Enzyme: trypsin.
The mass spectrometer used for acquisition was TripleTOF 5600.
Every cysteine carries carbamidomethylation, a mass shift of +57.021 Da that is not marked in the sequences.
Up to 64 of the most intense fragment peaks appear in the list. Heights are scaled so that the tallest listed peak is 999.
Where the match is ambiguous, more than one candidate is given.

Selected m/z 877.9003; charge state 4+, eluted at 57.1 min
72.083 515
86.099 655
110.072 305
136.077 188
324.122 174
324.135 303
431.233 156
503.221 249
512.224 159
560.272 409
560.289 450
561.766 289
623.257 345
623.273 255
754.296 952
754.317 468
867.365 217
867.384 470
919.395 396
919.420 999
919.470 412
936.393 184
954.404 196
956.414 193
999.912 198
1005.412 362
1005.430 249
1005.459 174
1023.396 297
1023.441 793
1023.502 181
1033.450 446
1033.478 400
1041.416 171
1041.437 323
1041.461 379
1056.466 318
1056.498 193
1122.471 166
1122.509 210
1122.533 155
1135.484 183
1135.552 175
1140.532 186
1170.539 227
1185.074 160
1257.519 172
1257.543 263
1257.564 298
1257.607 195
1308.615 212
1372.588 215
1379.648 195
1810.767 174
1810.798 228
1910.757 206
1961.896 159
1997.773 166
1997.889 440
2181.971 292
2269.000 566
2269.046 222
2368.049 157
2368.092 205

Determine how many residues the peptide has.
31 residues in total.

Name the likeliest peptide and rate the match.
#1 DAHPMAMLSSVVSALSTFYQDSHNPFDEQQR (confident, 99%)

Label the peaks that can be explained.
mz,ion
72.083,imm(V)
86.099,imm(L/I)
110.072,imm(H)
136.077,imm(Y)
324.135,b3
431.233,y3
512.224,b10-H2O 2+
560.272,y4
561.766,b11-H2O 2+
623.257,b6
754.296,b7
867.384,b8
919.420,y7
936.393,b9-H2O
954.404,b9
956.414,y15 2+
1023.441,b10-H2O
1033.478,y8
1041.461,b10
1056.466,y17 2+
1122.509,b11-H2O
1140.532,b11
1170.539,y9
1257.564,y10
1308.615,b13-H2O
1372.588,y11
1379.648,b14-H2O
1810.767,y14